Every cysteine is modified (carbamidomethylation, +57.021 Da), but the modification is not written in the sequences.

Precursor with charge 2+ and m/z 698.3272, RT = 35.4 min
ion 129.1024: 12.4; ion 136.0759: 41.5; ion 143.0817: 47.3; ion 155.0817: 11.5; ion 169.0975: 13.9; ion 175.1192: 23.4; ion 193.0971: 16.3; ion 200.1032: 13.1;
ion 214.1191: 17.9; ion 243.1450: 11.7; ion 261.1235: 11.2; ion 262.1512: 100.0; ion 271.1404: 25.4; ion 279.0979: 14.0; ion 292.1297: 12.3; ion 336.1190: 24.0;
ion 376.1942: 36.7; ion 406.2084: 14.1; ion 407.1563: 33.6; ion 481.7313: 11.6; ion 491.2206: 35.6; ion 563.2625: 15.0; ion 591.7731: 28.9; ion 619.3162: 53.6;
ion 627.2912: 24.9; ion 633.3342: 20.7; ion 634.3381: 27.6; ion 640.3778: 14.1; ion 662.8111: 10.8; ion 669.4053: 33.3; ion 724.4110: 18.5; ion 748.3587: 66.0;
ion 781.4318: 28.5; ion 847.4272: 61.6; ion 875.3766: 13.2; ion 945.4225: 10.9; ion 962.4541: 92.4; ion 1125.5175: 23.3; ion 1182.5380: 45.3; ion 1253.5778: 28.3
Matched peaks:
y1 175.1192
y2 262.1512
y3 376.1942
y4 491.2206
y5 619.3162
y6 748.3587
y7 847.4272
y8 962.4541
y8^2 481.7313
y9 1125.5175
y9^2 563.2625
y10 1182.5380
y10^2 591.7731
y11 1253.5778
y11^2 627.2912
y12^2 662.8111
b2 143.0817
b3 214.1191
b4 271.1404
y8-17 945.4225
a4 243.1450
AAG internal 200.1032
YD internal 279.0979
AGY internal 292.1297
GYD internal 336.1190
AGYD internal 407.1563
Y immonium 136.0759
Proposed sequence: AAAGYDVEKN(deam)NSR
Conf.: 0.65
Alternatives: AAAGYDVEKNN(deam)SR [0.35]
Positional isomers that this scan does not fully resolve.

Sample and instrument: Origin (species): Homo sapiens. Fragmentation method: HCD.